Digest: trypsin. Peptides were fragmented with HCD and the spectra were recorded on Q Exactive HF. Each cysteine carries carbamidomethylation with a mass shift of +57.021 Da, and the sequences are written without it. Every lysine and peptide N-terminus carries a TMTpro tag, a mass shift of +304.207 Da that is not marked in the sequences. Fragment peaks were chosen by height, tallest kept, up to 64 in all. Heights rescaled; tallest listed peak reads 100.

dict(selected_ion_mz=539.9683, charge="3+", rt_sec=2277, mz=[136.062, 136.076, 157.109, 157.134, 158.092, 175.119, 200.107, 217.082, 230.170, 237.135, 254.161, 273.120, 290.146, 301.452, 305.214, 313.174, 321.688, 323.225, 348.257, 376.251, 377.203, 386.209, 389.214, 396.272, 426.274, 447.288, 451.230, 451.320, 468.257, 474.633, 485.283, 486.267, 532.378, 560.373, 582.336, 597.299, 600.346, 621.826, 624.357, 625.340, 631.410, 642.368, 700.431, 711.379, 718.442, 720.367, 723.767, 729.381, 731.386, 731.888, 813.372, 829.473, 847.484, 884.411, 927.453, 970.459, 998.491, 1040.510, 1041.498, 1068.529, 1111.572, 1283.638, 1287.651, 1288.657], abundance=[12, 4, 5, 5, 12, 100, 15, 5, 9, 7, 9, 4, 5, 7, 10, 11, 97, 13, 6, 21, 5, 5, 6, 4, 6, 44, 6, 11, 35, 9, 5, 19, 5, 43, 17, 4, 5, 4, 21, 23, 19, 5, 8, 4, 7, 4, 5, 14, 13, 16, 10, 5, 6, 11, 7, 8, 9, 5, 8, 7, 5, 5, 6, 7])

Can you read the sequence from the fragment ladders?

A precursor at m/z 539.9683 with charge 3+ means a neutral mass of 1616.883 Da.

y series, C-terminal end first, starting from the mass of water plus a proton (19.018):
y1 175.119: +156.101 = R
y2 290.146: +115.027 = D
y3 389.214: +99.068 = V
y5 642.368: +253.154 = a gap that fits P + R (order open)
Remaining mass between the last y ion and MH+: 975.52 = a gap, not read here

b series, read from the N-terminus, beginning at a proton (1.007):
b1 376.251: +375.244 = A with the terminal +304.21
b2 447.288: +71.037 = A
b3 560.373: +113.085 = L/I
b4 631.410: +71.037 = A
b5 718.442: +87.032 = S
b6 847.484: +129.042 = E

b 847.484 plus y 642.368 differs from the neutral mass plus two protons by 129.05 = E

Reading, N- to C-terminus: AALASEE(253.154 Da)VDR (unresolved stretches are given as masses). L is written for L/I.

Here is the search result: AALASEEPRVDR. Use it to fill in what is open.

- PR: calculated 253.154, observed 253.154
Whole peptide: calculated 1616.881 Da, measured 1616.883.

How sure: 0.99
Labelled peaks:
175.119,y1+
290.146,y2+
389.214,y3+
642.368,y5+
321.688,y5++
386.209,y6++
621.826,y11++
376.251,b1+
447.288,b2+
560.373,b3+
631.410,b4+
718.442,b5+
847.484,b6+
157.109,y1-H2O+
158.092,y1-NH3+
273.120,y2-NH3+
624.357,y5-H2O+
625.340,y5-NH3+
313.174,y5-NH3++
377.203,y6-H2O++
970.459,y8-NH3+
1040.510,y9-H2O+
1041.498,y9-NH3+
700.431,b5-H2O+
829.473,b6-H2O+
348.257,a1+
532.378,a3+
217.082,int(SE)
254.161,int(PR)
468.257,int(PRVD)
305.214,cleaved tag